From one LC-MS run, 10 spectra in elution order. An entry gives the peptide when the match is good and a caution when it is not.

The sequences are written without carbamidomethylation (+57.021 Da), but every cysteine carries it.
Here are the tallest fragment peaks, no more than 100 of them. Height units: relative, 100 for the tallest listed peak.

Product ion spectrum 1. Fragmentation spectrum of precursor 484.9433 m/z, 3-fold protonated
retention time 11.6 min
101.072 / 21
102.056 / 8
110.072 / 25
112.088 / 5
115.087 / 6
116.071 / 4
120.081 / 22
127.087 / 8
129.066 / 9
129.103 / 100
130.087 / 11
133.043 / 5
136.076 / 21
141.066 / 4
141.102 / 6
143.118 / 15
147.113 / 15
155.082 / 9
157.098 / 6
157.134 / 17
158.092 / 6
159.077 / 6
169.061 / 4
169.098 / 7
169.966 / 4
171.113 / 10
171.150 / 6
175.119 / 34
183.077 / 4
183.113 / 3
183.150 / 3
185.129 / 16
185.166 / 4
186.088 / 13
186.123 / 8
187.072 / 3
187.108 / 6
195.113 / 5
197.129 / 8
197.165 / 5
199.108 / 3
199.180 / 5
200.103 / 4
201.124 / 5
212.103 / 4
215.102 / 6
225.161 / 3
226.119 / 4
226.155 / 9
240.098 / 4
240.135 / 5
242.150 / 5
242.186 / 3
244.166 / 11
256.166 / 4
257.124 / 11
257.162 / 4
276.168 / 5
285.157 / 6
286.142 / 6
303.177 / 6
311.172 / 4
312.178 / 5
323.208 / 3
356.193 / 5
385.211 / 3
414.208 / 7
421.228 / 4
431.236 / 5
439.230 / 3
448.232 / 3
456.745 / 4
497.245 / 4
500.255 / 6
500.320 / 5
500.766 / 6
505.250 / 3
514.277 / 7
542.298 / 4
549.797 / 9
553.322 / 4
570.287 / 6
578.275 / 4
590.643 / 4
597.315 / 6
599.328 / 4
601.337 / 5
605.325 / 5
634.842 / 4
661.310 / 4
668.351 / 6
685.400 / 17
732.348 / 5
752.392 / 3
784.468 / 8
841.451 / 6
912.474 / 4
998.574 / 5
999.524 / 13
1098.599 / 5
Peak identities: 101.07 (imm Q), 110.07 (imm H), 112.09 (imm R-NH3), 133.04 (imm C(cam)), 157.13 (a2), 158.09 (y1-NH3), 175.12 (y1), 185.13 (b2), 242.15 (internal-AAV), 256.17 (b3), 312.18 (y2), 421.23 (y6++), 448.23 (y7-NH3++), 456.75 (y7++), 500.26 (y8++), 549.80 (y9++), 553.32 (y4), 599.33 (y10++), 634.84 (y11++), 841.45 (y6), 912.47 (y7), 999.52 (y8), 1098.60 (y9)
Call: LAAVVSACKQLHR - 99%
Chemical formula: C62H109N21O17S
Monoisotopic mass: 1451.8031 Da
Bond coverage: 9 of 12
Protein: DNA-dependent protein kinase catalytic subunit (PRKDC, P78527)
Taxon: Homo sapiens
Order taken from the database: L1-A2, C8-K9, Q10-L11

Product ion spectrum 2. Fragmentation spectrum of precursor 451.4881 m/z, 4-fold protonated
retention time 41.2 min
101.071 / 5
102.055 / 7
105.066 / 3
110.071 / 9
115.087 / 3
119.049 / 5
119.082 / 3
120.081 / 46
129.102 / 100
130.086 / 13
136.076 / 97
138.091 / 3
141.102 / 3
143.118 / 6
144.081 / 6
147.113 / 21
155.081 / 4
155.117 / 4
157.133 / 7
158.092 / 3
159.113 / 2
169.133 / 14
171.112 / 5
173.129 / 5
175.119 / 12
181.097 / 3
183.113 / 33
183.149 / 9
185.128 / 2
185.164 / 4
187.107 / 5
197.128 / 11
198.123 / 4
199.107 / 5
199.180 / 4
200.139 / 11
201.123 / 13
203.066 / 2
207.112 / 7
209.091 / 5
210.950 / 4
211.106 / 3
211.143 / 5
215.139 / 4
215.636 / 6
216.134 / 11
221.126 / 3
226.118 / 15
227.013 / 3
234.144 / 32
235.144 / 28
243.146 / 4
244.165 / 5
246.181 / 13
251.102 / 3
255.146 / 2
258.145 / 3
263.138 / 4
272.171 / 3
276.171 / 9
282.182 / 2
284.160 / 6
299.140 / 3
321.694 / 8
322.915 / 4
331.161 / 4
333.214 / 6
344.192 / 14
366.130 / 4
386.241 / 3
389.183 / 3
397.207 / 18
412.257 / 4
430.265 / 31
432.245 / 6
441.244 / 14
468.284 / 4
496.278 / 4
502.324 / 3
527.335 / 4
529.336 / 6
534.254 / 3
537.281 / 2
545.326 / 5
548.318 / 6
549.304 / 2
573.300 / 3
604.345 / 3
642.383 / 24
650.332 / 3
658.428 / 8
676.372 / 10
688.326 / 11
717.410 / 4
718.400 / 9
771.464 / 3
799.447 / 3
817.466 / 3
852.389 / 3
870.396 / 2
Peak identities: 102.06 (a1), 120.08 (imm F), 129.10 (y1-H2O), 130.09 (y1-NH3), 136.08 (imm Y), 147.11 (y1), 201.12 (a2), 211.11 (b2-H2O), 215.64 (y4++), 216.13 (y2-H2O), 234.14 (y2), 284.16 (internal-PVS), 331.16 (internal-KSD), 333.21 (y3), 366.13 (internal-SDY), 386.24 (y7++), 412.26 (y4-H2O), 430.27 (y4), 529.34 (y5), 549.30 (y9++), 573.30 (b5-H2O), 650.33 (y11++), 688.33 (b6-H2O), 771.46 (y7)
Call: EVFKSDYYNKVPVSK - 99%
Chemical formula: C84H127N19O25
Monoisotopic mass: 1801.9251 Da
Bond coverage: 8 of 14
Protein: Protein polybromo-1 (PBRM1, Q86U86)
Taxon: Homo sapiens
Order taken from the database: E1-K4, S5-D6, N9-K10

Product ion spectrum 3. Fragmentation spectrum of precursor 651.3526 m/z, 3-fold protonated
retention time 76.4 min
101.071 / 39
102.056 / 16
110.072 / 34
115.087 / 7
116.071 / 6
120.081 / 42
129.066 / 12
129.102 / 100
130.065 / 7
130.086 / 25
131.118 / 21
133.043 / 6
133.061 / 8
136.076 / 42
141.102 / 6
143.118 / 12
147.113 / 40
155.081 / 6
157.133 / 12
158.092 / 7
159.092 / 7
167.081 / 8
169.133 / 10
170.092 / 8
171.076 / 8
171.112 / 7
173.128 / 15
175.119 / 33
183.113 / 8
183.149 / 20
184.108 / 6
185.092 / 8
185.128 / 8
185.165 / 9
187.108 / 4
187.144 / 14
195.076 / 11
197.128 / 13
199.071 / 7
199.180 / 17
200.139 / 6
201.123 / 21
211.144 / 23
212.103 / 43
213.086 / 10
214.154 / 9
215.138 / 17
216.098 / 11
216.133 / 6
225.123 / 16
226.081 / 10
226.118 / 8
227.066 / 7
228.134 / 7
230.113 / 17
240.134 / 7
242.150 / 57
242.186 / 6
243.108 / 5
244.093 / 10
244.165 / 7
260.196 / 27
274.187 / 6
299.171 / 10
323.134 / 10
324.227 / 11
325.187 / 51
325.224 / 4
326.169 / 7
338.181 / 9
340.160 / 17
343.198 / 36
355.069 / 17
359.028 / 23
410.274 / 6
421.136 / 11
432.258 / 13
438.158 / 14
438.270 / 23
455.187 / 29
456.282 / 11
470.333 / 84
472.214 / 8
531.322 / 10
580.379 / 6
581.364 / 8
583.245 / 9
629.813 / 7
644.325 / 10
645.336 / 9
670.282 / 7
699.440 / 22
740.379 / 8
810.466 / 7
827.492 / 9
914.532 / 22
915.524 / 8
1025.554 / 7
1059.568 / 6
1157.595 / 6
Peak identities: 101.07 (imm Q), 129.10 (y1-H2O), 130.09 (y1-NH3), 147.11 (y1), 187.14 (y3++), 214.15 (a2), 225.12 (b2-NH3), 242.15 (b2), 242.19 (y2-H2O), 260.20 (y2), 324.23 (internal-PLL), 325.19 (b3-H2O), 326.17 (b3-NH3), 340.16 (internal-PNQ), 343.20 (b3), 438.27 (b4-H2O), 455.19 (internal-PNQN(deam)), 456.28 (b4), 470.33 (y4), 581.36 (y5-NH3), 583.25 (internal-PNQN(deam)Q), 670.28 (internal-PNQN(deam)QS), 699.44 (y6), 740.38 (y13-NH3++), 810.47 (y7-NH3), 827.49 (y7), 914.53 (y8), 1025.55 (y9-NH3)
Call: IQTLPNQN(deam)QSQTQPLLK - 45%; alternatively IQTLPNQNQ(deam)SQTQPLLK - 20%; alternatively IQTLPN(deam)QNQSQTQPLLK - 20%; alternatively IQTLPNQ(deam)NQSQTQPLLK - 10%
Same sequence; the site is what is uncertain.
Protein: Cell division cycle and apoptosis regulator protein 1 (CCAR1, Q8IX12)
Taxon: Homo sapiens

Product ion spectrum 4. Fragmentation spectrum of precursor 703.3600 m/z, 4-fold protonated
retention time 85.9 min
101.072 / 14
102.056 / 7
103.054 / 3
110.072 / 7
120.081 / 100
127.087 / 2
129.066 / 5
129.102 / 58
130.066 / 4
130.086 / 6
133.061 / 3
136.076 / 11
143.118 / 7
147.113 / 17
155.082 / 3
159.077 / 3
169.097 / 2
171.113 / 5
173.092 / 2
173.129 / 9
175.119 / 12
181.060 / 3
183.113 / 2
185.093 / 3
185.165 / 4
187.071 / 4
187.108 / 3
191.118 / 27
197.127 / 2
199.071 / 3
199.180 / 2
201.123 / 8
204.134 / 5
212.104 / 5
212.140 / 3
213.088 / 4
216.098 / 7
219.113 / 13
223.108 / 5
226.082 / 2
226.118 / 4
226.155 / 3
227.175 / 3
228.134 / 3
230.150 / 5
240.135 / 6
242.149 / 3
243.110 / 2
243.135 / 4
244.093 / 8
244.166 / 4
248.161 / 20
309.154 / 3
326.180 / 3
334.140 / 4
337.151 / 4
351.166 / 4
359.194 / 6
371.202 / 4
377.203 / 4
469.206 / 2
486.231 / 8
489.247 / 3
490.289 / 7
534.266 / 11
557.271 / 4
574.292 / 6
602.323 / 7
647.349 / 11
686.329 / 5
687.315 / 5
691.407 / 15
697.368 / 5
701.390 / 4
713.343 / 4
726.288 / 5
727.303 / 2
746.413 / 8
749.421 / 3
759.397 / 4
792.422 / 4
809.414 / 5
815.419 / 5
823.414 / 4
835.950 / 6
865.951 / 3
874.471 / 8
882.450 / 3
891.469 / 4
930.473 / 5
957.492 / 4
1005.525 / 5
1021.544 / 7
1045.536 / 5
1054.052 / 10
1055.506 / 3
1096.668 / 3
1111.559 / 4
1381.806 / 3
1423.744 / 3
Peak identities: 101.07 (imm Q), 102.06 (imm E), 120.08 (imm F), 129.10 (y1-H2O), 130.09 (y1-NH3), 147.11 (y1), 159.08 (internal-AD-CO), 173.13 (internal-SL-CO), 183.11 (internal-SL-H2O), 185.09 (internal-PS), 187.07 (internal-AD), 191.12 (a2), 199.18 (internal-LL-CO), 201.12 (internal-SL), 212.10 (internal-NP), 216.10 (internal-QS), 219.11 (b2), 227.18 (internal-LL), 230.15 (y2-H2O), 243.11 (internal-NQ), 243.14 (internal-IE), 244.09 (internal-DQ), 248.16 (y2), 309.15 (internal-NPP), 334.14 (b3), 359.19 (y3-H2O), 371.20 (internal-QKN), 377.20 (y3), 486.23 (internal-DQKN), 490.29 (y4), 686.33 (b6-H2O), 687.32 (b6-NH3), 691.41 (y12++), 835.95 (y15++), 891.47 (y16-NH3++), 1005.53 (y18++), 1045.54 (y19-NH3++), 1054.05 (y19++), 1096.67 (y10), 1111.56 (b20++), 1381.81 (y12)
Call: FADQKNPPNQSSN(deam)ERPPSLLVIETK - 90%
Chemical formula: C122H196N34O42
Monoisotopic mass: 2809.4246 Da
Bond coverage: 12 of 24
Protein: U2 snRNP-associated SURP motif-containing protein (U2SURP, O15042)
Taxon: Homo sapiens
Order taken from the database: F1-A2, Q4-N6, P8-Q10, S11-N13, E14-R15, P16-L20

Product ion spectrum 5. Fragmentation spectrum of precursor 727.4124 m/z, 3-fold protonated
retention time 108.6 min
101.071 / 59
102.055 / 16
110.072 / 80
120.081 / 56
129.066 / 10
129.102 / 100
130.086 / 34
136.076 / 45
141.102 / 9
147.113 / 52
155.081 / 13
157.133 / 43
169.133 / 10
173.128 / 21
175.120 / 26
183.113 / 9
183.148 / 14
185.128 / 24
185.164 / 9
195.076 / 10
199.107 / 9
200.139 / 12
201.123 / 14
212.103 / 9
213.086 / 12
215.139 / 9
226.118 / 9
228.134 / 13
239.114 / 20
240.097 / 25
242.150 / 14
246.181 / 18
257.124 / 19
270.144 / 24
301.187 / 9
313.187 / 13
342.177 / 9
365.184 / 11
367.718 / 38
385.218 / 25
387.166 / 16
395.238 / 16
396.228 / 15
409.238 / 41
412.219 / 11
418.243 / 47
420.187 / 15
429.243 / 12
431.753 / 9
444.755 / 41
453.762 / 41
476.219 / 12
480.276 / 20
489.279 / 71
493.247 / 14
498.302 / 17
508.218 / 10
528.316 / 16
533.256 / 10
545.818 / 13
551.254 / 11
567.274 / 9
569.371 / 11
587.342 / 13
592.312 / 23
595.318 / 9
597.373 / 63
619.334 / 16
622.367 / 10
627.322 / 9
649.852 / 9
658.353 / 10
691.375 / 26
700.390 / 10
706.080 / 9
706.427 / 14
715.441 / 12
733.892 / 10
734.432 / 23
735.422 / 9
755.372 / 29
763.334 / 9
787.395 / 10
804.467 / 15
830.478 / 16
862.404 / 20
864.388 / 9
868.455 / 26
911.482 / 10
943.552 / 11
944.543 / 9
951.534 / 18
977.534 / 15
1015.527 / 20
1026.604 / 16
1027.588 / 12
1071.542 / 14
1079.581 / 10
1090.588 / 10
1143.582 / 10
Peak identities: 110.07 (imm H), 129.10 (y1-H2O), 130.09 (y1-NH3), 147.11 (y1), 246.18 (y2), 342.18 (internal-NNL), 367.72 (b6++), 385.22 (b3), 409.24 (b7-H2O++), 418.24 (b7++), 444.76 (b8-H2O++), 453.76 (b8++), 480.28 (b9-H2O++), 489.28 (b9++), 498.30 (b4), 545.82 (b10++), 569.37 (a5), 587.34 (y5), 597.37 (b5), 619.33 (b11++), 706.08 (precursor-CH4SO+++), 715.44 (y6), 734.43 (b6), 830.48 (y7), 911.48 (b16++), 943.55 (y8), 977.53 (b9), 1090.59 (y9)
Call: RLDLVHTAALM(ox)LDKNNLVK - 99%
Chemical formula: C95H166N28O28S
Monoisotopic mass: 2179.2147 Da
Bond coverage: 15 of 18
Protein: U5 small nuclear ribonucleoprotein 200 kDa helicase (SNRNP200, O75643)
Taxon: Homo sapiens
Order taken from the database: R1-D3

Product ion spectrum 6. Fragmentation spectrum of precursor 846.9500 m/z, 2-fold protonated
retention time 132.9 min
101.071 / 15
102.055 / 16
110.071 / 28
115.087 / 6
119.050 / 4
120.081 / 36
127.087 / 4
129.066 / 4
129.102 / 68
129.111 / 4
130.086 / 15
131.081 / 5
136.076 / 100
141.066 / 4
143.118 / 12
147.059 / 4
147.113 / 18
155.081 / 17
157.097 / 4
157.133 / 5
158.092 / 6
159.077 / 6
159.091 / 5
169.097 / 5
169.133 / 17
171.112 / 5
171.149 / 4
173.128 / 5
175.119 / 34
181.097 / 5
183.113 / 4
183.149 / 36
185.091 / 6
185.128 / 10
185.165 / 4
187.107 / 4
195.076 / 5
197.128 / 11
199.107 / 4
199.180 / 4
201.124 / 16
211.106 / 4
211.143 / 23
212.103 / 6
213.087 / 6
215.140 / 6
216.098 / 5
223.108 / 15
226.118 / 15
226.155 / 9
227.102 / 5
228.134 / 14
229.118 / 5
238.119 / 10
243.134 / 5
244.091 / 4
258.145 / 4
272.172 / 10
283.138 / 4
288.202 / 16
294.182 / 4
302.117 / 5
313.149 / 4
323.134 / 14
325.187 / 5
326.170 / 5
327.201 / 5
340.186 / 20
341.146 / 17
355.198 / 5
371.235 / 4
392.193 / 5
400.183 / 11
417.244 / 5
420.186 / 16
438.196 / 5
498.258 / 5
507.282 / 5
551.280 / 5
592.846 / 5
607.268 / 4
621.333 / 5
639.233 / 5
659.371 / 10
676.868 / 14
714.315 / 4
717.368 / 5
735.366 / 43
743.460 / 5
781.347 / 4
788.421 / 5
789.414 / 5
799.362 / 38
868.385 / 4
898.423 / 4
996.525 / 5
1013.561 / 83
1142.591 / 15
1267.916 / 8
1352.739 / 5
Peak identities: 101.07 (imm Q), 102.06 (imm E), 155.08 (a2), 158.09 (y1-NH3), 175.12 (y1), 226.12 (a3), 288.20 (y2), 313.15 (a4), 323.13 (b4-H2O), 340.19 (internal-PLE), 341.15 (b4), 355.20 (internal-EPK), 417.24 (y3), 420.19 (b5-H2O), 438.20 (b5), 507.28 (y8++), 551.28 (b6), 659.37 (y5), 676.87 (y11++), 996.53 (y8-NH3), 1013.56 (y8), 1142.59 (y9), 1352.74 (y11)
Call: (pyro)-QAASPLEPKELEELR - 90%
Chemical formula: C74H121N19O26
Monoisotopic mass: 1691.8730 Da
Bond coverage: 8 of 14
Protein: Nuclear mitotic apparatus protein 1 (NUMA1, Q14980)
Taxon: Homo sapiens
Order taken from the database: Q1-S4, P8-E10, L11-E12

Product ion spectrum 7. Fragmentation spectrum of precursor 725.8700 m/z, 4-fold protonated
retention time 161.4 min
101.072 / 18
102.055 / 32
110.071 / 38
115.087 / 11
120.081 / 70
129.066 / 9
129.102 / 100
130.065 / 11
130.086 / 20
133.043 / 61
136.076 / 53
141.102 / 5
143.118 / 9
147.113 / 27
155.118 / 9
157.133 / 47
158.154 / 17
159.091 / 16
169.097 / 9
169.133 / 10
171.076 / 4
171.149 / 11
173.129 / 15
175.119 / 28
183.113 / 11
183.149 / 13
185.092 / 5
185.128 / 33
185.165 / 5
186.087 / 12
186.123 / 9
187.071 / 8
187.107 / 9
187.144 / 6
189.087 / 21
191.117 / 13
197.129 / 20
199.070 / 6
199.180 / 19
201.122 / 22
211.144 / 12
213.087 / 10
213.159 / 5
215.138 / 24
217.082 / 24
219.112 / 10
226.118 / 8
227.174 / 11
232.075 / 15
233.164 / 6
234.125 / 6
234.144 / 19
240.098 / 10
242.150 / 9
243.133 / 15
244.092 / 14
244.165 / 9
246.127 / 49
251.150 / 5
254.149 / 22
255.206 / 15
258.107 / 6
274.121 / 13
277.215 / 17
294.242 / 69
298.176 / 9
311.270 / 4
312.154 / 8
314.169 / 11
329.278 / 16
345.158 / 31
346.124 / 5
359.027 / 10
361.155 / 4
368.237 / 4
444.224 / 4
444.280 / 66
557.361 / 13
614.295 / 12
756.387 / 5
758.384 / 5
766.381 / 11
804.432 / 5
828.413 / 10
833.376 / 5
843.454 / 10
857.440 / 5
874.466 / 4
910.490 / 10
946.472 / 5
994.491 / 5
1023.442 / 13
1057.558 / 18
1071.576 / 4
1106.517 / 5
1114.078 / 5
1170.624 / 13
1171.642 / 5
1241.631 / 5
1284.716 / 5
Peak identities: 102.06 (imm E), 110.07 (imm H), 120.08 (imm F), 129.10 (y1-H2O), 130.09 (y1-NH3), 133.04 (imm C(cam)), 147.11 (y1), 157.13 (a2), 185.13 (b2), 234.14 (y2), 298.18 (internal-PLS), 345.16 (b3), 346.12 (internal-SEE), 361.16 (internal-CLS), 444.28 (y4), 557.36 (y5), 910.49 (y8), 1057.56 (y9), 1114.08 (y20++)
Call: LACLSEEGNEIESGKIIFSEHLPLSK - 90%
Chemical formula: C127H206N32O43S
Monoisotopic mass: 2899.4637 Da
Bond coverage: 9 of 25
Protein: Exosome complex exonuclease RRP44 (DIS3, Q9Y2L1)
Taxon: Homo sapiens
Order taken from the database: L1-A2, L4-E6, E7-I17, S19-H21, P23-L24

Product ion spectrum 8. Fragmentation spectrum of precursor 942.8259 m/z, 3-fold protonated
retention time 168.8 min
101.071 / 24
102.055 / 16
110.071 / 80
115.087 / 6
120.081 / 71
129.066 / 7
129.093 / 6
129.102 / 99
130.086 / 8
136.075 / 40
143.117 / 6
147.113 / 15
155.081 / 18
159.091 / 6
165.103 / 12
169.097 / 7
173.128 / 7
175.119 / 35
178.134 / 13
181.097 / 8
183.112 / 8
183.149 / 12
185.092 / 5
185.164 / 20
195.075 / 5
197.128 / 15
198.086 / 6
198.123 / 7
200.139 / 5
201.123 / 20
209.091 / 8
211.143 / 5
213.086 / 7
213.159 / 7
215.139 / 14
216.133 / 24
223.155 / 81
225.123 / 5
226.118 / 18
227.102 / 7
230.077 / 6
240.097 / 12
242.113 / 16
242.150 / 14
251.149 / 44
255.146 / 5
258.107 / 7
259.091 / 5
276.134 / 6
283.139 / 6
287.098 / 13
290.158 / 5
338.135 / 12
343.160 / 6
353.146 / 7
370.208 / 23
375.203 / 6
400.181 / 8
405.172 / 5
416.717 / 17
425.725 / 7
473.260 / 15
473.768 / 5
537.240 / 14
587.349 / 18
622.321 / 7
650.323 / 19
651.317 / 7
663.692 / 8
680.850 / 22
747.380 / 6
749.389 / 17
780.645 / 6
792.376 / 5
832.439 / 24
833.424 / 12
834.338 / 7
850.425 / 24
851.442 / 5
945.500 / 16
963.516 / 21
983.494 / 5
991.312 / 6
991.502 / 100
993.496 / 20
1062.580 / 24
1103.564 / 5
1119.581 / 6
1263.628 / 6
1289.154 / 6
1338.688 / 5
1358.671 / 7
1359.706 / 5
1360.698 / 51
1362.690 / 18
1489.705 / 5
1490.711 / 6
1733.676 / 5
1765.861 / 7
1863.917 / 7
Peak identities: 101.07 (imm Q), 102.06 (imm E), 110.07 (imm H), 120.08 (imm F), 155.08 (internal-PG), 173.13 (internal-VT-CO), 175.12 (y1), 183.11 (internal-VT-H2O), 185.16 (internal-IV-CO), 197.13 (internal-TI-H2O), 198.12 (internal-SK-H2O), 201.12 (internal-VT), 209.09 (internal-EP-H2O), 213.16 (internal-IV), 215.14 (internal-TI), 216.13 (internal-SK), 223.16 (a2), 227.10 (internal-EP), 230.08 (internal-ND), 240.10 (internal-QE-H2O), 242.11 (internal-PGS), 251.15 (b2), 258.11 (internal-QE), 276.13 (internal-FQ), 287.10 (internal-GND), 290.16 (b3-H2O), 343.16 (internal-NDI), 370.21 (internal-PGSK), 375.20 (b7++), 400.18 (internal-IGND), 416.72 (b8-H2O++), 425.73 (b8++), 473.26 (b9-H2O++), 537.24 (b5), 587.35 (y5), 650.32 (b6), 680.85 (y12++), 747.38 (y6), 749.39 (b7), 832.44 (b8-H2O), 833.42 (b8-NH3), 850.43 (b8), 945.50 (b9-H2O), 963.52 (b9), 991.50 (y8), 1062.58 (b10), 1119.58 (y9), 1263.63 (y11), 1360.70 (y12), 1863.92 (y16)
Call: HIGNDIVTIVFQEPGSKPFCPTTIR - 99%
Chemical formula: C127H200N34O37S
Monoisotopic mass: 2825.4534 Da
Bond coverage: 14 of 24
Protein: Signal-induced proliferation-associated protein 1 (SIPA1, Q96FS4)
Taxon: Homo sapiens
Order taken from the database: H1-I2, G3-D5, F11-E13, G15-S16, P18-F19, P21-I24

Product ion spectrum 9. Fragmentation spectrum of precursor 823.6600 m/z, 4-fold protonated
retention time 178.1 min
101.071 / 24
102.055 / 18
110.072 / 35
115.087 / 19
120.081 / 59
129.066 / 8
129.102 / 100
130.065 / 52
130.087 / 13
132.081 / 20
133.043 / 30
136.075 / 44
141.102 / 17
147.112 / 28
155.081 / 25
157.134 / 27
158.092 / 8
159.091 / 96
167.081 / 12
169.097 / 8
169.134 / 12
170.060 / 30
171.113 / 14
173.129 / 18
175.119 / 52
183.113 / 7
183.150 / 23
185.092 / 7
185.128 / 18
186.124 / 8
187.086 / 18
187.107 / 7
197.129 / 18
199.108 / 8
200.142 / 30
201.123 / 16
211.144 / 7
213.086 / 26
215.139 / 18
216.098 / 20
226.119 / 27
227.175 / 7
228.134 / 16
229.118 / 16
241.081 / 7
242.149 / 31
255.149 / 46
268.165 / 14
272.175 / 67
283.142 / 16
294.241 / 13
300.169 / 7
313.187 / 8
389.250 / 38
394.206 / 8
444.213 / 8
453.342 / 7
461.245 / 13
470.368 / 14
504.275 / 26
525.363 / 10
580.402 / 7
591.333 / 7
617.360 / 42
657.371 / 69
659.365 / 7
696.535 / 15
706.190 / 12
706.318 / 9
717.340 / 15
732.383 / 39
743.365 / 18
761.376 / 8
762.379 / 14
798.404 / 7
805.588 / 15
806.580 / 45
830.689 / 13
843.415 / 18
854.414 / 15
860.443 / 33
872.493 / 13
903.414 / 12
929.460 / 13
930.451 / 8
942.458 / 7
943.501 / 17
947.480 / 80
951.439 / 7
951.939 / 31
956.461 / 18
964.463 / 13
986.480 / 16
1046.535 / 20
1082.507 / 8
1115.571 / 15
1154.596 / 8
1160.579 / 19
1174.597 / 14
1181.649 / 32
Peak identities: 101.07 (imm Q), 102.06 (imm E), 110.07 (imm H), 136.08 (imm Y), 158.09 (y1-NH3), 159.09 (imm W), 175.12 (y1), 186.12 (y3-H2O++), 272.18 (a2), 300.17 (b2), 389.25 (y3), 504.28 (y4), 617.36 (y5), 732.38 (y6), 843.42 (y7-NH3), 860.44 (y7), 929.46 (y8-H2O), 930.45 (y8-NH3), 947.48 (y8), 951.44 (b8-H2O), 1046.54 (y9), 1082.51 (b9), 1160.58 (y10)
Call: WLESSQHTLNYWKEQSLNVSQDLDTIR picked at isotope +1 - 90%
Chemical formula: C145H220N40O48
Monoisotopic mass: 3289.6004 Da
Bond coverage: 11 of 26
Protein: Nesprin-2 (SYNE2, Q8WXH0)
Taxon: Homo sapiens
Order taken from the database: W1-L2, E3-L9, N10-L17, T25-I26

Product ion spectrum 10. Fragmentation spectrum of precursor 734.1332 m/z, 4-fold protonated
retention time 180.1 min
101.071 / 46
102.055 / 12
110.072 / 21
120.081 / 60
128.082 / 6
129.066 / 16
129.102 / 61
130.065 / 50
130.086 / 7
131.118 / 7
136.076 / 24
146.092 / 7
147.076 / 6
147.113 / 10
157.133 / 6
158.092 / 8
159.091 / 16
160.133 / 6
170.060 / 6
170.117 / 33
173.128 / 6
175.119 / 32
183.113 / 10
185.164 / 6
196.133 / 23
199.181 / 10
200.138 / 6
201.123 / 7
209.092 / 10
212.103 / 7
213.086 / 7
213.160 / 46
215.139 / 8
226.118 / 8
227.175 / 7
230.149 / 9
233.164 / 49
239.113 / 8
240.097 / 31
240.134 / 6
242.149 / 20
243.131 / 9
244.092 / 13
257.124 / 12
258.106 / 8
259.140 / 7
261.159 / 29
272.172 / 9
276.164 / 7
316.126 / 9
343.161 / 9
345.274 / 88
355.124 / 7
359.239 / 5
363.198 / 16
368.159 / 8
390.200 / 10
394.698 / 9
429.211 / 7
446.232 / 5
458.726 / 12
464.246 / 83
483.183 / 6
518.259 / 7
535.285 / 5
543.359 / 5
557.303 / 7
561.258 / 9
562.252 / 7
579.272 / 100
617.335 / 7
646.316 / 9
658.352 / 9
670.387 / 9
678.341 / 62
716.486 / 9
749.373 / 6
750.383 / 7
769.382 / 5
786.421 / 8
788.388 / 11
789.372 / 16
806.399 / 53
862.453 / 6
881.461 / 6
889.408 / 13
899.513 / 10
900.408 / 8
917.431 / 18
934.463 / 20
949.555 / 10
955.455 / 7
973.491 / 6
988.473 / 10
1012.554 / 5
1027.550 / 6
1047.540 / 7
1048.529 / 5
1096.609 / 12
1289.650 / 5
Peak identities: 101.07 (imm Q), 102.06 (imm E), 120.08 (imm F), 158.09 (y1-NH3), 159.09 (imm W), 175.12 (y1), 185.16 (internal-VL-CO), 199.18 (internal-LL-CO), 213.16 (internal-VL), 227.18 (internal-LL), 230.15 (internal-TK), 233.16 (a2), 240.10 (internal-EQ-H2O), 242.15 (internal-LQ), 244.09 (internal-QN(deam)), 257.12 (internal-QQ), 258.11 (internal-EQ), 259.14 (y2-NH3), 261.16 (b2), 276.16 (y2), 316.13 (internal-WE), 343.16 (internal-N(deam)QV), 363.20 (y3), 390.20 (b3), 394.70 (y7-H2O++), 429.21 (internal-WEL), 446.23 (y4-H2O), 458.73 (y8-H2O++), 464.25 (y4), 518.26 (b4), 535.29 (y13+++), 557.30 (internal-KWEL), 561.26 (y5-H2O), 579.27 (y5), 646.32 (b5), 678.34 (y6), 788.39 (y7-H2O), 789.37 (y7-NH3), 806.40 (y7), 889.41 (b7), 917.43 (y8-NH3), 934.46 (y8), 988.47 (b8), 1047.54 (y9)
Call: FLEQQN(deam)QVLQTKWELLQQVDTSTR - 55%; alternatively FLEQQNQ(deam)VLQTKWELLQQVDTSTR - 40%; alternatively FLEQQ(deam)NQVLQTKWELLQQVDTSTR - 5%
Same sequence; the site is what is uncertain.
Protein: Keratin, type II cytoskeletal 1 (KRT1, P04264)
Taxon: Homo sapiens

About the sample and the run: The sample is from Homo sapiens. Recorded for this sample: material: peripheral blood mononuclear cells; treatment: untreated control; extract: nuclear proteins; method: Q Exactive LC-MS/MS. Protease for the digest: trypsin. Ion dissociation was performed by HCD.